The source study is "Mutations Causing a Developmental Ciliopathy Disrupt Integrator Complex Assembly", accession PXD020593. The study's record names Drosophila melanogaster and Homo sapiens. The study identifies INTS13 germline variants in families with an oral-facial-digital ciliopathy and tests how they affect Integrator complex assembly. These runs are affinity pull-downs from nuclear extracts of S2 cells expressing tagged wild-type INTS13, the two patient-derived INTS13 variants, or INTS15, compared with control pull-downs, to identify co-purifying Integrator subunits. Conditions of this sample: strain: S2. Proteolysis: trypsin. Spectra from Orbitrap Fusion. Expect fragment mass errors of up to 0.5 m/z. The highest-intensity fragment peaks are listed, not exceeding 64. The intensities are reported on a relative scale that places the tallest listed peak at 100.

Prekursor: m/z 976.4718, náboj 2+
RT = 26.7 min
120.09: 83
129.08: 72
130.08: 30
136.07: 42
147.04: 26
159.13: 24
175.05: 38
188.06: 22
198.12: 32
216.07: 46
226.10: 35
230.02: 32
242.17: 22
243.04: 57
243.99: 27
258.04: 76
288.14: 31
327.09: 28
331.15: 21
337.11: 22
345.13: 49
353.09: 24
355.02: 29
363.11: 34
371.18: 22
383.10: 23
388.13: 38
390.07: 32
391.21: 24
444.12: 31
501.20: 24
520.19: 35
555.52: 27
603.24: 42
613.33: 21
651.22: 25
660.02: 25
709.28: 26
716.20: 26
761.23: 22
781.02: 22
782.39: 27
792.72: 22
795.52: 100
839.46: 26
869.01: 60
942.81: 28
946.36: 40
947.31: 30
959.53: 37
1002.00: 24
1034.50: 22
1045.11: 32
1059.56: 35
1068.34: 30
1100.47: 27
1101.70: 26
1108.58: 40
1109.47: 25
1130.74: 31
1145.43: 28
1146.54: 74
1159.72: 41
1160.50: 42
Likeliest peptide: NTFPC(cam)WSTNQLTNQLK
Confidence: confident
Mods: carbamidomethylation on C5
Chemical formula: C85H130N24O27S
Calculated monoisotopic mass: 1950.9258 Da
Intensity explained: 35%
Bond coverage: 7 of 15
Measured neutral mass: 1950.929 Da
Identified fragments:
- 120.09: Imm-F
- 129.08: y1-18
- 147.04: y1
- 159.13: Imm-W
- 188.06: a2
- 198.12: b2-18
- 216.07: b2
- 242.17: y2-18
- 345.13: b3-18
- 363.11: b3
- 371.18: y3-17
- 388.13: y3
- 603.24: y5
- 795.52: y13^2
- 869.01: y14^2
- 1059.56: y9
- 1146.54: y10